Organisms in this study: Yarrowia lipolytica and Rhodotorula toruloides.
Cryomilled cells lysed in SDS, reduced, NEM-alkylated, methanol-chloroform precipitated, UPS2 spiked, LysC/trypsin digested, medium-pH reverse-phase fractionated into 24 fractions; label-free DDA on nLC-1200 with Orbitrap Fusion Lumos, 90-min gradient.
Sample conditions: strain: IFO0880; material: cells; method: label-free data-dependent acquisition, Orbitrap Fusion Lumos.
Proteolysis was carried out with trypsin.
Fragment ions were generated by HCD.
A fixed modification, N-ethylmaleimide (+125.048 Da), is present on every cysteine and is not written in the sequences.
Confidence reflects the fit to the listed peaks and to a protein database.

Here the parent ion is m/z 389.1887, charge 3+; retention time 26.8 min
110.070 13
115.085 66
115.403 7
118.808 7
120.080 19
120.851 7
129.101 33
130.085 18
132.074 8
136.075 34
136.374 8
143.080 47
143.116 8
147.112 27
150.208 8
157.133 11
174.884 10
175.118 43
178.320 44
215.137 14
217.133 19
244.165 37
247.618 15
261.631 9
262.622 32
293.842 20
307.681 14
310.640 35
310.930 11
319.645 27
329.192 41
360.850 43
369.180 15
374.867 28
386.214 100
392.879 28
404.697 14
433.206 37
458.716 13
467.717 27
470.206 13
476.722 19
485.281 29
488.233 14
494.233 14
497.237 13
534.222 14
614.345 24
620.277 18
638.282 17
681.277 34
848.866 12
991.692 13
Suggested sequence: AAASGAVEVGPGR, carrying an aluminium ion in place of three protons (+23.958 Da) at an undetermined site
Probability: 90%
Observed mass: 1164.544 Da
Fragment assignments:
110.070 13 unassigned
115.085 66 a2
115.403 7 unassigned
118.808 7 unassigned
120.080 19 unassigned
120.851 7 unassigned
129.101 33 unassigned
130.085 18 unassigned
132.074 8 unassigned
136.075 34 unassigned
136.374 8 unassigned
143.080 47 b2
143.116 8 unassigned
147.112 27 unassigned
150.208 8 unassigned
157.133 11 unassigned
174.884 10 unassigned
175.118 43 y1
178.320 44 unassigned
215.137 14 unassigned
217.133 19 unassigned
244.165 37 unassigned
247.618 15 unassigned
261.631 9 unassigned
262.622 32 unassigned
293.842 20 unassigned
307.681 14 unassigned
310.640 35 y6-H2O²⁺
310.930 11 unassigned
319.645 27 y6²⁺
329.192 41 y3
360.850 43 unassigned
369.180 15 y7²⁺
374.867 28 unassigned
386.214 100 y4
392.879 28 unassigned
404.697 14 y8²⁺
433.206 37 y9²⁺
458.716 13 unassigned
467.717 27 y10-H2O²⁺
470.206 13 unassigned
476.722 19 y10²⁺
485.281 29 y5
488.233 14 unassigned
494.233 14 unassigned
497.237 13 unassigned
534.222 14 unassigned
614.345 24 unassigned
620.277 18 y6-H2O
638.282 17 y6
681.277 34 b8
848.866 12 unassigned
991.692 13 unassigned